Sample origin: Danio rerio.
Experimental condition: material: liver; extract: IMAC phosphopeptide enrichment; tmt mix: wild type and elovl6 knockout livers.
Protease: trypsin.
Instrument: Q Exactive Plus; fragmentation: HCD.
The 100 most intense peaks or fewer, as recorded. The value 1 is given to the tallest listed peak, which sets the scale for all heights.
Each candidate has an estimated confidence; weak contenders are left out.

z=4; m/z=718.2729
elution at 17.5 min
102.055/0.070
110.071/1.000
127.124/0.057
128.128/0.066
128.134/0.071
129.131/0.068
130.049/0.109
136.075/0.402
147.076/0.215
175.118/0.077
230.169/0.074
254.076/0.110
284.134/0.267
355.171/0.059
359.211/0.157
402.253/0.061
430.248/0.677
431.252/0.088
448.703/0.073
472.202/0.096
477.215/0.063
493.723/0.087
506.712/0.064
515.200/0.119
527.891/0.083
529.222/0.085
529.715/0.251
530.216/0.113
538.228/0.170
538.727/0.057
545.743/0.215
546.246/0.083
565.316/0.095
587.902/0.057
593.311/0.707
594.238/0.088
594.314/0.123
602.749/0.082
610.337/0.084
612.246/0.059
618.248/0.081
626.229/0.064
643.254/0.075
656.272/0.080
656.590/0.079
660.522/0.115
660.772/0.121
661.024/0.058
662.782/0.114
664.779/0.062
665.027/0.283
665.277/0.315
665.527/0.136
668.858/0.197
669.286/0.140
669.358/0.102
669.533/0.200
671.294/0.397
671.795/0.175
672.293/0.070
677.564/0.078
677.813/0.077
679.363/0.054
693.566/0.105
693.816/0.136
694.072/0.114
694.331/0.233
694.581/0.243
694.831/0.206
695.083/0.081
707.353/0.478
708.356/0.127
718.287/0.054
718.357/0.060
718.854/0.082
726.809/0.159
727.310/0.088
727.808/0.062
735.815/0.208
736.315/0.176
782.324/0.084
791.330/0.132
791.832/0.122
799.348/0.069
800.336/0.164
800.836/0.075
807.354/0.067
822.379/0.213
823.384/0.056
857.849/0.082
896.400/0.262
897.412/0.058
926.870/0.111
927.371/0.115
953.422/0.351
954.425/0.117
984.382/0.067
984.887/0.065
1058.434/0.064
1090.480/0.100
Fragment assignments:
102.06 → Imm-E
110.07 → Imm-H
127.12 → reporter ion
128.13 → reporter ion
128.13 → reporter ion
129.13 → reporter ion
136.08 → Imm-Y
147.08 → y(1)
230.17 → cleaved tag
284.13 → y(2)
355.17 → y(3)
359.21 → b(1)
402.25 → a(2)
430.25 → b(2)
431.25 → b(2) M+1
448.70 → y(8)²⁺
477.22 → y(9)²⁺
515.20 → y(4)
545.74 → y(10)²⁺
546.25 → y(10)²⁺ M+1
565.32 → a(3)
593.31 → b(3)
594.31 → b(3) M+1
626.23 → y(5)-NH3
643.25 → y(5)
662.78 → y(13)-NH3²⁺
671.29 → y(13)²⁺
671.80 → y(13)²⁺ M+1
672.29 → y(13)²⁺ M+2
707.35 → b(4)
708.36 → b(4) M+1
726.81 → y(14)-H2O²⁺
727.31 → y(14)-H2O²⁺ M+1
727.81 → y(14)-H2O²⁺ M+2
735.82 → y(14)²⁺
736.32 → y(14)²⁺ M+1
782.32 → y(7)-NH3
791.33 → y(15)-H2O²⁺
791.83 → y(15)-H2O²⁺ M+1
799.35 → y(7)
800.34 → y(15)²⁺
800.84 → y(15)²⁺ M+1
822.38 → b(5)
823.38 → b(5) M+1
857.85 → y(16)²⁺
896.40 → y(8)
953.42 → y(9)
954.43 → y(9) M+1
1090.48 → y(10)
Best match: (+229.16)-EAYNDS(+79.97)S(+79.97)DEEGGHHGPGVQC(+57.02)AHQ
Reliability: 99%
Protein: DnaJ homolog subfamily A member 2 (dnaja2a, Q7ZUP5); Species: Danio rerio; Neutral mass: 2869.062 Da